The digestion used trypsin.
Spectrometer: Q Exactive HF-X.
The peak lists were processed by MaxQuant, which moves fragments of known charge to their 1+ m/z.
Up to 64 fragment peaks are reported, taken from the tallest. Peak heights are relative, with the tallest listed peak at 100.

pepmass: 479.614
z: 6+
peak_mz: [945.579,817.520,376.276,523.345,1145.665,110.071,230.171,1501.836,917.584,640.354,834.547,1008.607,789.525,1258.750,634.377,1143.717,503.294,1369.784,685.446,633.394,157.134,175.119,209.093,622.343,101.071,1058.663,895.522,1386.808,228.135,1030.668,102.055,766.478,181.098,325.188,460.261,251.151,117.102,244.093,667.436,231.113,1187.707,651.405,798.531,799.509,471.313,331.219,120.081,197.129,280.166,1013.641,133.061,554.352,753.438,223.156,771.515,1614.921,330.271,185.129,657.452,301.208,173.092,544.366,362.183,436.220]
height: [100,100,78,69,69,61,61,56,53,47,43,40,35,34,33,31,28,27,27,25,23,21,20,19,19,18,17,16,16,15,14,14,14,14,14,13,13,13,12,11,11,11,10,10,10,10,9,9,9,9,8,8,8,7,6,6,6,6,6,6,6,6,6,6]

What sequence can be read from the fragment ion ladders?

Given a precursor m/z of 479.614 and a charge of 6+, the neutral mass equals 2871.640 Da.

The y ladder begins at 19.018 (water plus a proton) and is read from the C-terminus:
y1 175.119: +156.101 = R
y? 766.478: +591.359 = a gap (residues unknown)
y? 895.522: +129.044 = E
y? 1008.607: +113.085 = L/I
y? 1145.665: +137.058 = H
y? 1386.808: +241.143 = a gap that fits L/I + Q (order open)
y? 1501.836: +115.028 = D
Intact peptide (MH+) less the final y ion: 1370.81 = a gap (residues unknown)

In the b series, reading runs from the N-terminus and begins at a proton (1.007):
b1 331.219: +330.212 = T with the terminal +229.16
b2 460.261: +129.042 = E
b3 817.520: +357.259 = K(+229.16)
b4 945.579: +128.059 = Q
b5 1058.663: +113.084 = L/I
b6 1187.707: +129.044 = E
b7 1258.750: +71.043 = A
b? 1614.921: +356.171 = a gap (residues unknown)

Across the two ladders, b 1258.750 to the complement of y 1501.836: 113.07 = L/I
Across the two ladders, b 1614.921 to the complement of y 1386.808: 128.07 = Q
Across the two ladders, b 1614.921 to the complement of y 1145.665: 113.07 = L/I

What the steps support is [+229.1629]-TEK[+229.1629]QLEALDQLHLE[591.359 Da]R; they leave the rest open. Any L could be I.

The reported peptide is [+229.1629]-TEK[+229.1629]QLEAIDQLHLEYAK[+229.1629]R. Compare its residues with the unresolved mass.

Gap 591.359 -> YAK[+229.1629] (591.358)
The peptide's calculated mass is 2871.643 Da.

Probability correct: 99%
Assignments: Q immonium 101.071, E immonium 102.055, H immonium 110.071, internal AI-CO 157.134, y1 175.119, internal AI 185.129, internal LH-CO 223.156, cleaved tag 230.171, internal DQ 244.093, internal LH 251.151, b1 331.219, b2 460.261, y4 766.478, a3 789.525, b3-H2O 799.509, b3 817.520, y5 895.522, a4 917.584, b4 945.579, y6 1008.607, a5 1030.668, b5 1058.663, y7 1145.665, b6 1187.707, b7 1258.750, y9-NH3 1369.784, y9 1386.808, y10 1501.836, b10 1614.921